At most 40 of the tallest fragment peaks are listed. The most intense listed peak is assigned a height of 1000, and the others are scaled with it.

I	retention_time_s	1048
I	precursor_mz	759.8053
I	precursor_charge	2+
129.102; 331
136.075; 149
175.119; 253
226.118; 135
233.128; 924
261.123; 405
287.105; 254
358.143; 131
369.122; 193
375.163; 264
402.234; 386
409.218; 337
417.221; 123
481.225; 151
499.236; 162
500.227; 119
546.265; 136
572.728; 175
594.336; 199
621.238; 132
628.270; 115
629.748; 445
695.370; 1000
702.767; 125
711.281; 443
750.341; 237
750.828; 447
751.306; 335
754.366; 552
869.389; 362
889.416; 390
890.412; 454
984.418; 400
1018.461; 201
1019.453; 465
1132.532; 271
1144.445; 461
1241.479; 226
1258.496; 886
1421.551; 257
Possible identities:
* PYNC(cam)DDC(cam)GKSFR - almost certain
Calculated monoisotopic mass: 1517.6027 Da | Matched intensity: 53% | Bonds covered: 9 of 11 | Observed mass: 1517.596 Da
Interpreted peaks: Imm-Y 136.075; y1 175.119; a2 233.128; b2 261.123; b3-NH3 358.143; b3 375.163; y3 409.218; y9++ 572.728; y5 594.336; y10-NH3++ 621.238; y10++ 629.748; y11-NH3++ 702.767; y11++ 711.281; y6 754.366; y7 869.389; y8 984.418; y9 1144.445; y10 1258.496; y11 1421.551

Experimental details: Sample conditions: run type: standard. MS/MS fragmentation: HCD. The peptides are synthetic standards.